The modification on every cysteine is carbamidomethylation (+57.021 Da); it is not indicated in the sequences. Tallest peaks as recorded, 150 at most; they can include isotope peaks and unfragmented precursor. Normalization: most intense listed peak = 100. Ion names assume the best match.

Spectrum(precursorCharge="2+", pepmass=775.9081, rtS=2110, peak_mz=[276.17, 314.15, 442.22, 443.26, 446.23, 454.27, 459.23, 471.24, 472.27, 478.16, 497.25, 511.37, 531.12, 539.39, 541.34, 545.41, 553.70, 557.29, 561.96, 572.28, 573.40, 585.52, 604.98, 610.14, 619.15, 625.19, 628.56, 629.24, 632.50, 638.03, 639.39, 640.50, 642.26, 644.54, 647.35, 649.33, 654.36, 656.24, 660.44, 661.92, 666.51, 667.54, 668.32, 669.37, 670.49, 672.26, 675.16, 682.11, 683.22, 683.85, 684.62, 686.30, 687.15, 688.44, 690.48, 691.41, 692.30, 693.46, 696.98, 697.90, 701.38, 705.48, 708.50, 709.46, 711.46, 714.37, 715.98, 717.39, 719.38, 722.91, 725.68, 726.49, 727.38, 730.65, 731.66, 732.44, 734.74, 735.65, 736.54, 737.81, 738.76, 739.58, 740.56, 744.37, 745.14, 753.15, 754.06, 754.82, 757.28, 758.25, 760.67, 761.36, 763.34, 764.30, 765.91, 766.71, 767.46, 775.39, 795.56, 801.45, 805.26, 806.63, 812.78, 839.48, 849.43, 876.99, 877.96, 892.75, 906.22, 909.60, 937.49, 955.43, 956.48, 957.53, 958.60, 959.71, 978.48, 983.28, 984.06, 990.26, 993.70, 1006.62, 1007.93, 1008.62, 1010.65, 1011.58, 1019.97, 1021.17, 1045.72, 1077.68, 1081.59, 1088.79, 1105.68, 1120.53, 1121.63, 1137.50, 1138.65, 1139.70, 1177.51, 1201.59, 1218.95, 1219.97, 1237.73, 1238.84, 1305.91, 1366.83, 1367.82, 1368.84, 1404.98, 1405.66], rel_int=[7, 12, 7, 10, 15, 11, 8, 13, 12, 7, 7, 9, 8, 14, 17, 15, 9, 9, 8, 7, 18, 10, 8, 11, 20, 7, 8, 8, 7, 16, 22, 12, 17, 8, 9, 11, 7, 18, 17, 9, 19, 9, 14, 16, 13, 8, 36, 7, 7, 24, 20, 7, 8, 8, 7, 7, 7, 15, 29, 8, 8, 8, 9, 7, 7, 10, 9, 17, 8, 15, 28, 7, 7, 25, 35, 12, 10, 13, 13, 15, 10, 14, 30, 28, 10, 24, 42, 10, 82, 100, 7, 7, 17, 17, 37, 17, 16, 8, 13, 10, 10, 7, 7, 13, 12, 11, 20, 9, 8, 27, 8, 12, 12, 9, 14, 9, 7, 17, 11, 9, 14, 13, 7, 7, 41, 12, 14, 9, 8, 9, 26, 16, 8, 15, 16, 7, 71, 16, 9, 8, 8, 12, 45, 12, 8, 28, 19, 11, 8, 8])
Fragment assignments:
y5: 545.41
y6 +Y: 708.50
y7 +S: 795.56
y8 +N: 909.60
y9 +T: 1010.65
y10 +A: 1081.59
y11 +G: 1138.65
y12 +V: 1237.73
y13 +E: 1366.83
b10: 1006.62
b11 +V: 1105.68
y6-H2O: 690.48
y11-NH3: 1121.63
y13-H2O^2+: 675.16
y14-H2O^2+: 731.66
b6 or y10^2+: 541.34
y9 iso1: 1011.58
y11 iso1: 1139.70
y12 iso1: 1238.84
y13 iso1: 1367.82
Best candidate: ALEVGATNSYVIDAK (0.99)
Theoretical neutral mass: 1549.7988 Da; Explained intensity: 21%; Bonds covered: 10 of 14; Species: Bacillus subtilis; Measured neutral mass: 1549.802 Da; Residues whose order the peaks leave open: A1-L2, I12-K15

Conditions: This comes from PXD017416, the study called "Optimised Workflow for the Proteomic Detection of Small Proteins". The sample was taken from Bacillus subtilis subsp. subtilis str. 168. The sample: strain: 168 trp+; material: cells (intracellular proteins); extract: Lys-C digest; method: LTQ Orbitrap Elite, CID. Fragment ions were generated by CID. Expect fragment mass errors of up to 0.5 m/z.